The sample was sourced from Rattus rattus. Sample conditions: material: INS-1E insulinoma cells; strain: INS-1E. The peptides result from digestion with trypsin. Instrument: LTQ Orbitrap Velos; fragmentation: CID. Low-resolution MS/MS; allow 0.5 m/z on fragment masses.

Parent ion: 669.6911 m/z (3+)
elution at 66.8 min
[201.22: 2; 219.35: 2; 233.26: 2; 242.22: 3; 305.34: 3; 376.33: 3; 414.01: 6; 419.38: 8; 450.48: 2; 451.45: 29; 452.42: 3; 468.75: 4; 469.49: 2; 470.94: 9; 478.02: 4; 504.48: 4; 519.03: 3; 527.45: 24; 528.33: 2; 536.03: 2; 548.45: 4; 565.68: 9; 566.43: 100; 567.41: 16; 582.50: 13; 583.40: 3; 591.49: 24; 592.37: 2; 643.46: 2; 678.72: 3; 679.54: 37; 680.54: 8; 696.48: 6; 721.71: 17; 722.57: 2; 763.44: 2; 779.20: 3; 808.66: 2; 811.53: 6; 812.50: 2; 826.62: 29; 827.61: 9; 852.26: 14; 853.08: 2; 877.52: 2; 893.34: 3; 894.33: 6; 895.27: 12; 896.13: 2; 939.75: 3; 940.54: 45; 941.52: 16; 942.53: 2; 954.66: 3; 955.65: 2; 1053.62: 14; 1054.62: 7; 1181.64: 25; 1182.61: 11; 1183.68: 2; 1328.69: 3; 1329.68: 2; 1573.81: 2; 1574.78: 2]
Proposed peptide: (itraq8)-NYNDELQFLDK(itraq8)
Match probability: 0.99
Modified residues: an iTRAQ 8-plex tag on the N-terminus and an iTRAQ 8-plex tag on K11
Theoretical neutral mass: 2006.0570 Da
Precursor error: -2.8 ppm
Cleavages seen: 9 of 10
Peaks accounted for: 414.01 = y4^2; 419.38 = b1; 451.45 = y1; 452.42 = y1+i; 470.94 = b5^2; 478.02 = y5^2; 527.45 = b6^2; 548.45 = y2-H2O; 566.43 = y2; 567.41 = y2+i; 582.50 = b2 or b7-H2O^2; 591.49 = b7^2; 679.54 = y3; 680.54 = y3+i; 696.48 = b3; 721.71 = b9^2; 779.20 = b10^2; 808.66 = y4-H2O; 811.53 = b4; 812.50 = b4+i; 826.62 = y4; 827.61 = y4+i; 940.54 = b5; 941.52 = b5+i; 954.66 = y5; 955.65 = y5+i; 1053.62 = b6; 1054.62 = b6+i; 1181.64 = b7; 1182.61 = b7+i; 1328.69 = b8; 1329.68 = b8+i